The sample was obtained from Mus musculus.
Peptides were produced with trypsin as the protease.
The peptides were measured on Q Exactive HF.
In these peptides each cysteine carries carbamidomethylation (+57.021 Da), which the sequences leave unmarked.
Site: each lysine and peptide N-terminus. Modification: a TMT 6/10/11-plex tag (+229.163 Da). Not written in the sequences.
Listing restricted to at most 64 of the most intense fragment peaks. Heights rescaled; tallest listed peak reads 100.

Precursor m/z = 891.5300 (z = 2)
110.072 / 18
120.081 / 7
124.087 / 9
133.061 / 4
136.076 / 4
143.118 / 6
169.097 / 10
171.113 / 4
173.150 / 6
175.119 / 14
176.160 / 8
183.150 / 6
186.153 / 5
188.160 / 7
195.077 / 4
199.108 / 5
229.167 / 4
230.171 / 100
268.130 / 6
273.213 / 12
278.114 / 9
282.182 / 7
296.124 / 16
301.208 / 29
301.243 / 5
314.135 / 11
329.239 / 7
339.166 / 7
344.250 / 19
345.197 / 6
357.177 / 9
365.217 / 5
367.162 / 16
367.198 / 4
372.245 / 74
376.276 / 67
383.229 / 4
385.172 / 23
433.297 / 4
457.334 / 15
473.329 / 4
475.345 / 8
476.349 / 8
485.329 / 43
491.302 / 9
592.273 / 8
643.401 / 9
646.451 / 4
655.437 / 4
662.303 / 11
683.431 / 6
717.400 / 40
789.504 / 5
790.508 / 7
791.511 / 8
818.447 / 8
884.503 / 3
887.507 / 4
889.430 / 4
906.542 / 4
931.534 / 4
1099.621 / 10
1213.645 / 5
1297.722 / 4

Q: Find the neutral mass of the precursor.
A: The expression (m/z − 1.00728) × 2 evaluates to 1781.045 Da.

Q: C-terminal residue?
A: It is lysine (K).

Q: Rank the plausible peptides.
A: AALPTPALTPEDK, 99%

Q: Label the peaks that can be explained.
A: 376.276 = y1, 491.302 = y2, 717.400 = y4, 818.447 = y5, 931.534 = y6, 1099.621 = y8, 1297.722 = y10, 301.208 = b1, 372.245 = b2, 485.329 = b3, 683.431 = b5, 273.213 = a1, 344.250 = a2, 457.334 = a3, 655.437 = a5, 169.097 = internal-PA, 171.113 = internal-PT-CO, 199.108 = internal-PT, 282.182 = internal-ALP, 367.198 = internal-PTPA, 383.229 = internal-ALPT, 230.171 = cleaved tag

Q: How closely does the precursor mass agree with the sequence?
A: The m/z calculates to 891.5243, so the error is +6.4 ppm.

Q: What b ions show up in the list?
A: b1, b2, b3 and b5.

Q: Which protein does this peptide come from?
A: Tyrosine-protein phosphatase non-receptor type 23 (Ptpn23, Q6PB44), residues 540 to 552.